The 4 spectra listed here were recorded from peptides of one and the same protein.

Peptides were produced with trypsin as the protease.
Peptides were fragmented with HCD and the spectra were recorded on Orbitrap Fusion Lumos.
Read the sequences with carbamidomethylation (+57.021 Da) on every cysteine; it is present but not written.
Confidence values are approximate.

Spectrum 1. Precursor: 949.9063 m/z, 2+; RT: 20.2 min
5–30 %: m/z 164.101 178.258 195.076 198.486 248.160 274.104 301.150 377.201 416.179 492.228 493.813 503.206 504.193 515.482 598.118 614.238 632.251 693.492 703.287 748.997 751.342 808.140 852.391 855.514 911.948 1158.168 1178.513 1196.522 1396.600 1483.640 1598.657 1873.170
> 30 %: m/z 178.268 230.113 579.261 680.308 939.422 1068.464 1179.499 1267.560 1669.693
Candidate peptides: {"TQADSEAQESTATSDETK": 0.99}
Fragment annotation: b2 (230.113), y2 (248.160), internal ADS (274.104), b3 (301.150), y3 (377.201), b4 (416.179), y4 (492.228), b5 (503.206), y5 (579.261), b6-H2O (614.238), b6 (632.251), y6 (680.308), b7 (703.287), y7 (751.342), y8 (852.391), y9 (939.422), y10 (1068.464), y11-H2O (1178.513), y11-NH3 (1179.499), y11 (1196.522), y12 (1267.560), y13 (1396.600), y14 (1483.640), y15 (1598.657), y16 (1669.693)

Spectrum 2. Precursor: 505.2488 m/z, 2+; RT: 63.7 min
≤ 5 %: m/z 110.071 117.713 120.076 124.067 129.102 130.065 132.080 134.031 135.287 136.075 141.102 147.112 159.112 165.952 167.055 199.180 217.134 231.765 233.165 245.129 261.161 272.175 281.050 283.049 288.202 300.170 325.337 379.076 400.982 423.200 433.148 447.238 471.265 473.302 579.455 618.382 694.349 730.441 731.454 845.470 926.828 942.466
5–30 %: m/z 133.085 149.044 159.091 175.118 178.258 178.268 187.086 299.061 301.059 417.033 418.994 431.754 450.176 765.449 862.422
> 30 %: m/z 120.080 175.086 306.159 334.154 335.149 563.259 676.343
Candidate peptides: {"FWLIDCR": 0.99}
Fragment annotation: imm F (120.080), imm W (159.091), y1 (175.118), internal WL-CO (272.175), internal WL (300.170), a2 (306.159), b2 (334.154), y2 (335.149), y6-NH3²⁺ (423.200), y3-NH3 (433.148), b3 (447.238), y3 (450.176), y4 (563.259), y5 (676.343), y6 (862.422)

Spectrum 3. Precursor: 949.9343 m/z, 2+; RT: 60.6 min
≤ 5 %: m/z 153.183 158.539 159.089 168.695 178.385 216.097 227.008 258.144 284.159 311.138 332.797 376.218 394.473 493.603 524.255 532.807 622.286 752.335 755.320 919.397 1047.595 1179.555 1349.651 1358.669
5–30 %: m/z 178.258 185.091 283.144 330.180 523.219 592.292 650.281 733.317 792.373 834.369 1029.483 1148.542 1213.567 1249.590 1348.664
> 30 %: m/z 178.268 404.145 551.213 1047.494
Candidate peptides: {"[Gln->pyro-Glu]-QEYFVTTPGTEASETQK": 0.99}
Fragment annotation: y2-NH3 (258.144), internal YF-CO (283.144), internal YF (311.138), y3 (376.218), b3 (404.145), a4 (523.219), y10²⁺ (524.255), b4 (551.213), y5 (592.292), a5 (622.286), b5 (650.281), b6-H2O (733.317), y7 (792.373), b7-H2O (834.369), y10-H2O (1029.483), y10 (1047.494), y11 (1148.542), y12 (1249.590), y13 (1348.664)

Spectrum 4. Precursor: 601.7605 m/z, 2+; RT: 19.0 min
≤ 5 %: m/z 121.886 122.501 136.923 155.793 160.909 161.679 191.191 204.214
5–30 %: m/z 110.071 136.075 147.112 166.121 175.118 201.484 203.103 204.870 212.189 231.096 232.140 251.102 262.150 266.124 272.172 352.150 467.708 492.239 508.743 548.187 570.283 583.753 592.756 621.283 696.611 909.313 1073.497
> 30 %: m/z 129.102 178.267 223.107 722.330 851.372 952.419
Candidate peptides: {"SYTETETESR": 0.99}
Fragment annotation: imm Y (136.075), y1 (175.118), internal TE-CO (203.103), a2 (223.107), internal TE (231.096), b2 (251.102), y2 (262.150), b3 (352.150), y8-H2O²⁺ (467.708), y4 (492.239), precursor-H2O²⁺ (592.756), y5 (621.283), y6 (722.330), y7 (851.372), y8 (952.419)

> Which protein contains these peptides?
Ankyrin 2 (ANK2, A0A2I3MZ30, Papio anubis).